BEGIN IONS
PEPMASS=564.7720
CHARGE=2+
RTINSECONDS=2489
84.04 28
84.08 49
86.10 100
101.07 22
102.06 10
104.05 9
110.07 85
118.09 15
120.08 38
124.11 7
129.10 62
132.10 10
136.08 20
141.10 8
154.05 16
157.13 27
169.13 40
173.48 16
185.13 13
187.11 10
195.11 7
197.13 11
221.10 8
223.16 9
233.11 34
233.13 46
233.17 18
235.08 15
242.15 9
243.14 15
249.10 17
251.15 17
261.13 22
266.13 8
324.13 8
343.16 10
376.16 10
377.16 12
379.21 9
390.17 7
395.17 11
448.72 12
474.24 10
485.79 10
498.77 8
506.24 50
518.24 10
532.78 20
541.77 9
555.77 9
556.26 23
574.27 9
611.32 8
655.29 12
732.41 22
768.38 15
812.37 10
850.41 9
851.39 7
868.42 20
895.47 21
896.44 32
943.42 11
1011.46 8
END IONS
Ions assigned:
m/z 84.04: Imm-E-18
m/z 86.10: Imm-L/I
m/z 101.07: Imm-Q
m/z 102.06: Imm-E
m/z 104.05: Imm-M
m/z 110.07: Imm-H
m/z 118.09: y1
m/z 197.13: b2-64
m/z 223.16: int. HL-28
m/z 233.11: y2
m/z 233.13: a2
m/z 242.15: int. LQ
m/z 243.14: int. LE
m/z 251.15: int. HL
m/z 261.13: b2
m/z 266.13: int. QH
m/z 343.16: y3-18
m/z 377.16: int. EQH-18
m/z 379.21: int. QHL
m/z 390.17: b3
m/z 395.17: int. EQH
m/z 448.72: b7^2+
m/z 506.24: b8^2+
m/z 532.78: parent-64^2+
m/z 555.77: parent-18^2+
m/z 556.26: parent-17^2+
m/z 611.32: y5
m/z 655.29: b5
m/z 768.38: b6
m/z 850.41: y7-18
m/z 851.39: y7-17
m/z 868.42: y7
m/z 896.44: b7
m/z 1011.46: b8
Candidates:
#1 M[Oxidation]LEQHLQDV [confident, 99%]
Mods: oxidation on M1; Chemical formula: C47H77N13O17S; Error: +1.2 ppm; Intensity explained: 58%; From protein: Signal transducer and activator of transcription 3 (STAT3, P40763); Position in protein: 143-151; Residues whose order the peaks leave open: M1-L2

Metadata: Organism: Homo sapiens. Sample details: run type: fraction series; strain: SK-N-MC expressing HLA-A*02:01; material: cells; health: Ewing sarcoma; treatment: interferon gamma; dose: 100 IU/mL; time: 24 h; extract: HLA class I peptides (bb7.2 immunoprecipitation); fraction: 6. These are peptides measured without any protease digest. Fragment spectra were generated by HCD and measured on Orbitrap Fusion.